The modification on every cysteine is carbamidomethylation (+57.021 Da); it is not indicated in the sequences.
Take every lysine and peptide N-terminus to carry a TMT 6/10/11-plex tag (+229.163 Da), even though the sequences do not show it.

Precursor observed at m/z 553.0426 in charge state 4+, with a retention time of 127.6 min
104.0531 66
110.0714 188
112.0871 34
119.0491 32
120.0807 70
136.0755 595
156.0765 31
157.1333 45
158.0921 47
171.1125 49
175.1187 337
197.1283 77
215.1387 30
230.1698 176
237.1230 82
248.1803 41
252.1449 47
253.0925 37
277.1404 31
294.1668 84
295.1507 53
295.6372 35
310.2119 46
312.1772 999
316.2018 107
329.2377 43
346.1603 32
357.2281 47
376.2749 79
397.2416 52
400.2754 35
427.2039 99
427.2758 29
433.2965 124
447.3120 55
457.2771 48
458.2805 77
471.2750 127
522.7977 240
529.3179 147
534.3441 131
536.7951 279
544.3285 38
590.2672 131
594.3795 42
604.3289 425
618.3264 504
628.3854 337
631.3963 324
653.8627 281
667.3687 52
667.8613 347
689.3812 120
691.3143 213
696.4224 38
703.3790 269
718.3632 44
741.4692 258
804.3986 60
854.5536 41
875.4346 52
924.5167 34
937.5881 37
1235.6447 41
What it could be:
#1 VEVRPMMYVALTYDHR (99%)
Chemical formula: C96[13C]4H158N25[15N]O26S2; Monoisotopic mass: 2208.1387 Da; Error: +1.2 ppm; Matched intensity: 61%; Backbone bonds with an ion: 13 of 15; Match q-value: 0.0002; From protein: Dihydrolipoyllysine-residue succinyltransferase component of 2-oxoglutarate dehydrogenase complex, mitochondrial (Dlst, Q9D2G2); Residues: 411-426; Protein's organism: Mus musculus; Precursor neutral mass: 2208.141 Da; Residues the ladder does not order: V3-R4, P5-M6
Fragment assignments: 104.0531 imm(M); 110.0714 imm(H); 112.0871 imm(R-NH3); 136.0755 imm(Y); 158.0921 y1-NH3; 171.1125 int. VA; 175.1187 y1; 197.1283 int. LT-H2O; 215.1387 int. LT; 230.1698 tag ion; 253.0925 int. DH; 294.1668 y2-H2O; 295.1507 y2-NH3; 295.6372 y4^2+; 312.1772 y2; 329.2377 b1; 346.1603 y5^2+; 357.2281 b4^2+; 397.2416 b5-NH3^2+; 427.2039 y3; 458.2805 b2; 471.2750 b6^2+; 536.7951 b7^2+; 590.2672 y4; 618.3264 b8^2+; 667.8613 b9^2+; 691.3143 y5; 696.4224 b4-NH3; 703.3790 b10^2+; 804.3986 y6; 875.4346 y7; 924.5167 b6-NH3; 1235.6447 b8

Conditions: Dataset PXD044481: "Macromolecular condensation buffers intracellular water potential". The sample was sourced from Mus musculus. Recorded for this sample: material: primary lung fibroblasts; tmt channels: control, hypoosmotic, hyperosmotic, low temperature, high temperature (duplicates) mixed in one run. The peptides come from proteins digested with trypsin. Spectra from Q Exactive, fragmentation method HCD.